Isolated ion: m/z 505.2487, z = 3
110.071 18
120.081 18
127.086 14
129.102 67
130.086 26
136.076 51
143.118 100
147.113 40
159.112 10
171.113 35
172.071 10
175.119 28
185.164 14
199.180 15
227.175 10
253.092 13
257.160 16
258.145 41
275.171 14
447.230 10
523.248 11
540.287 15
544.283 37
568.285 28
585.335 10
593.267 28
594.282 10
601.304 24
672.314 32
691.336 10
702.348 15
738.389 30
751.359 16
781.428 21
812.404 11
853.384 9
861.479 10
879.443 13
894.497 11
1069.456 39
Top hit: AVTGYRDPYTDQK (0.90)
Mods: none
Molecular formula: C66H100N18O23
Theoretical neutral mass: 1512.7209 Da
Precursor error: +2.2 ppm
Backbone bonds with an ion: 4 of 12
Protein: Epiplakin 1 (EPPK1, A0A671YTV5)
Protein positions: 655-667
Taxon: Sparus aurata
Residues whose order the peaks leave open: A1-V2, T3-D7, P8-D11
Peak assignments: 129.102 is y1-H2O, 130.086 is y1-NH3, 136.076 is imm. Y, 143.118 is a2, 147.113 is y1, 171.113 is b2, 257.160 is y2-H2O, 258.145 is y2-NH3, 275.171 is y2, 672.314 is y11^2+, 751.359 is y6

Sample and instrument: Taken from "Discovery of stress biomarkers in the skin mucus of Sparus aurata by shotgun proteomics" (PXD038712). The sample material stems from Sparus aurata. Sample conditions: material: skin mucus; treatment: hypoxia. For digestion, trypsin was used. The peptides were measured on Q Exactive.